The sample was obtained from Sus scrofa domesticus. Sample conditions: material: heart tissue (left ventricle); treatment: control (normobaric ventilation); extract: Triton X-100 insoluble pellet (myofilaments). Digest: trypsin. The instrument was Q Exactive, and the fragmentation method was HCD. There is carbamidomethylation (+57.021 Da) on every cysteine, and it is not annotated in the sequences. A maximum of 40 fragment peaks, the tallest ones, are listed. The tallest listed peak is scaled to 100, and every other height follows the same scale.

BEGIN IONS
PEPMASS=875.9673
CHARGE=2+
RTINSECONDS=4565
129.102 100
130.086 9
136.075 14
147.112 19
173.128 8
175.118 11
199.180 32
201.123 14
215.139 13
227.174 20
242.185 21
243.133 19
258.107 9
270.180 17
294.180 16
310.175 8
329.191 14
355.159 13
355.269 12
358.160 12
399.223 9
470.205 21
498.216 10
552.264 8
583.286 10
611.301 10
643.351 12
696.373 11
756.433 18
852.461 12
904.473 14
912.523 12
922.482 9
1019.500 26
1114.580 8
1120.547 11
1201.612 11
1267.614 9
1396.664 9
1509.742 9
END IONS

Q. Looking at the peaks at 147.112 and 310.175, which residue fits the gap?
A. That is a gap of 163.063, so it matches tyrosine (Y) (residue mass 163.063).

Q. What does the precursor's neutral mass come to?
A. 1749.920 Da, the result of (m/z minus 1.00728) times 2.

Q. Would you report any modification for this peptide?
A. No modifications to list.

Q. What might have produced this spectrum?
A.
1. ILEDLDSLGVLICYK: 99%

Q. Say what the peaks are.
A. 129.102 y1-H2O, 130.086 y1-NH3, 136.075 Y immonium, 147.112 y1, 199.180 a2, 227.174 b2, 270.180 int. LGV, 310.175 y2, 358.160 int. LED, 470.205 y3, 583.286 y4, 696.373 y5, 852.461 y7
Likely also present: IKIEFTPEQIEEFK (2+, m/z 875.97): 242.185 b2, 294.180 y2, 355.269 b3, 552.264 y4, 1019.500 y8, 1120.547 y9, 1267.614 y10, 1396.664 y11, 1509.742 y12